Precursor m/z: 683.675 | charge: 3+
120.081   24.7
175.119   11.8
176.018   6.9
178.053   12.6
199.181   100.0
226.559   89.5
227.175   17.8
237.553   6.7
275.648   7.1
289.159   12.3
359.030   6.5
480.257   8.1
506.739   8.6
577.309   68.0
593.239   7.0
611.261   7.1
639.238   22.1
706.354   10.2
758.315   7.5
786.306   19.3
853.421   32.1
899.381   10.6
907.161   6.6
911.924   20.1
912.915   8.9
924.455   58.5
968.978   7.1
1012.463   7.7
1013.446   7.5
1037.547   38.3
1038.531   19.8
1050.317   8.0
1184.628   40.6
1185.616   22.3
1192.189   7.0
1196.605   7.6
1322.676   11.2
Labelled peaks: [(175.119, "y1 +R"), (480.257, "y4 +YAA"), (577.309, "y5 +P"), (289.159, "y5++"), (706.354, "y6 +E"), (853.421, "y7 +F"), (924.455, "y8 +A"), (1037.547, "y9 +I"), (911.924, "y15++"), (227.175, "b2 +LI"), (1012.463, "b8"), (506.739, "b8++"), (1196.605, "b10 +IA"), (199.181, "a2"), (120.081, "immonium F")]
Candidates:
1) LIEENEHFIAFEPYAAR, almost certain
Chemical formula: C95H137N23O28
Theoretical neutral mass: 2048.0003 Da
Explained intensity: 55%
Cleavages seen: 8 of 16
Protein match: Galactose-1-phosphate uridylyltransferase (SAMN02745226_01525, A0A1M7T4S4)
Protein positions: 211-227
Species: Fervidobacterium gondwanense
Precursor neutral mass: 2048.003 Da

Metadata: The sample under study is from Fervidobacterium gondwanense DSM 13020. Conditions of this sample: strain: DSM 13020; genome: CP126501. Digestion was done with trypsin. Tandem mass spectra were obtained on Orbitrap Exploris 480.